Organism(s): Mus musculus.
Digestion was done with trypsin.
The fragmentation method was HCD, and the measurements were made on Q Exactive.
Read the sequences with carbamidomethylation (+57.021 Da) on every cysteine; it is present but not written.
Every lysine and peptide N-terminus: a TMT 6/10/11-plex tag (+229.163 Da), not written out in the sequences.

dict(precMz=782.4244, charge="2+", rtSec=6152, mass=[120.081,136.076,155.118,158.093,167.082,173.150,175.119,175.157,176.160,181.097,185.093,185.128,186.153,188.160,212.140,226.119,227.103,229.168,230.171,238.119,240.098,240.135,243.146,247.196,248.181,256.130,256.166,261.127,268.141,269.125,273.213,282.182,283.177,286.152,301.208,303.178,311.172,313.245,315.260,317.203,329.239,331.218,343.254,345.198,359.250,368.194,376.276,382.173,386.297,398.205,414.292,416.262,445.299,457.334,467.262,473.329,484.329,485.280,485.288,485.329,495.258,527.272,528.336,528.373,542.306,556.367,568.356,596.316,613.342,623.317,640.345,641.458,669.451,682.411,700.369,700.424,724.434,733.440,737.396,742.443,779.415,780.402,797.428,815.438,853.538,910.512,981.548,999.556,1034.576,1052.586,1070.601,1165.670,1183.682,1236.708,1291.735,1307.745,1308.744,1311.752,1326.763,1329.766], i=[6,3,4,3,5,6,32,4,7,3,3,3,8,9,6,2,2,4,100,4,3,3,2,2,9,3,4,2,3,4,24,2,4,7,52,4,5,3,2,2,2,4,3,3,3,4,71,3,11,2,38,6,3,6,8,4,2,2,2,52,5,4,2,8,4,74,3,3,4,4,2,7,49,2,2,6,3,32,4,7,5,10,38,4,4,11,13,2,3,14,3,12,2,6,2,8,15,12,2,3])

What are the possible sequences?
ALAALPSAGS(ph)LQR
Confidence: 90%

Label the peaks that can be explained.
158.09 (y1-17), 167.08 (int. PS-18), 175.12 (y1), 185.09 (int. PS), 185.13 (int. LA), 230.17 (cleaved tag), 238.12 (int. PSA-18), 256.13 (int. PSA), 256.17 (int. LAA), 273.21 (a1), 282.18 (int. ALP), 286.15 (y2-17), 301.21 (b1), 303.18 (y2), 386.30 (a2), 414.29 (b2), 416.26 (y3), 457.33 (a3), 485.28 (y4-98), 485.33 (b3), 528.37 (a4), 542.31 (y5-98), 556.37 (b4), 613.34 (y6-98), 623.32 (y12-18^2), 641.46 (a5), 669.45 (b5), 700.37 (y7-98), 733.44 (precursor-98^2), 797.43 (y8-98), 853.54 (b7), 910.51 (y9-98), 981.55 (y10-98), 1052.59 (y11-98), 1165.67 (y12-98)

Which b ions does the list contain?
b1, b2, b3, b4, b5 and b7.

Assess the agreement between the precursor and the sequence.
The calculated value is m/z 782.4265, and the resulting error is -2.7 ppm.

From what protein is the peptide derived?
Protein scribble homolog (Scrib, Q80U72), residues 1256 to 1268.